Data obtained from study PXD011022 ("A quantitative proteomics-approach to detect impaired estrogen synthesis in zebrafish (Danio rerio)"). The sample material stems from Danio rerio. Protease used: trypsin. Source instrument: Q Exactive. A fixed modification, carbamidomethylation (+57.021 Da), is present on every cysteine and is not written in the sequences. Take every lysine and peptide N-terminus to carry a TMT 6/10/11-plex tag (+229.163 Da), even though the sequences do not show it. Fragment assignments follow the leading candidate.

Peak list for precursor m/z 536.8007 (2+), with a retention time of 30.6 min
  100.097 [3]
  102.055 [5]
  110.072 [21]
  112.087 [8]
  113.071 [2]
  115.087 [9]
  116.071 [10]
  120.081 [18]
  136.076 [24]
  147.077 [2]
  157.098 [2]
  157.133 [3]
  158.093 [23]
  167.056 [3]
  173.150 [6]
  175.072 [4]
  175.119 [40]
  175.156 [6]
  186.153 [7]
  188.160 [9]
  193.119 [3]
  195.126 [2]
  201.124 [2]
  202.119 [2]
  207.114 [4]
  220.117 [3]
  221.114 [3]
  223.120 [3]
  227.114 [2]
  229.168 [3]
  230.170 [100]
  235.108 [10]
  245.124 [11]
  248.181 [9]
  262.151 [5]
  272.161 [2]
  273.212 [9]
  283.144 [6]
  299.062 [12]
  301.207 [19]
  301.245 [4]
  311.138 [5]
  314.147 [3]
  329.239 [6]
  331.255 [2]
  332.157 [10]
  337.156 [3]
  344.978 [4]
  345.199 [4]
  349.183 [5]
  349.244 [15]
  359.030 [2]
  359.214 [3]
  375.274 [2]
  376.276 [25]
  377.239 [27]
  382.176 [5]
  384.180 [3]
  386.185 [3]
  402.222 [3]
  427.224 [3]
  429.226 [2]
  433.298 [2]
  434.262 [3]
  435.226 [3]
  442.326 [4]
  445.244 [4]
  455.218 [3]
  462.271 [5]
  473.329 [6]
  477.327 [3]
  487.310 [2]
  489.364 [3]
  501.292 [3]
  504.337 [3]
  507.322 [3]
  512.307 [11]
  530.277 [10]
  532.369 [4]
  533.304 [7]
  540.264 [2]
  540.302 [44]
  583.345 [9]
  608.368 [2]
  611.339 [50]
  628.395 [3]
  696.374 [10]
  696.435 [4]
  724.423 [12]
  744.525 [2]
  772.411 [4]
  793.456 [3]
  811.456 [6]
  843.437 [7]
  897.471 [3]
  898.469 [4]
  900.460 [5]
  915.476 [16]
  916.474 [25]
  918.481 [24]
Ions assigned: 175.119 y1; 262.151 y2; 349.183 y3; 462.271 y4; 533.304 y5; 696.374 y6; 377.239 b1; 540.302 b2; 611.339 b3; 724.423 b4; 811.456 b5; 158.093 y1-NH3; 245.124 y2-NH3; 332.157 y3-NH3; 445.244 y4-NH3; 349.244 a1; 512.307 a2; 583.345 a3; 272.161 int. ALS; 435.226 int. YALS; 112.087 imm(R-NH3); 120.081 imm(F); 136.076 imm(Y); 230.170 tag ion
Best match: FYALSSR
Estimated confidence: 99%
Precursor mass error: -4.4 ppm | Share of listed intensity explained: 52% | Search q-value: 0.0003 | Protein: Calreticulin (calr3a, Q6PE26) | Position in protein: 74-80 | Residues whose order the peaks leave open: none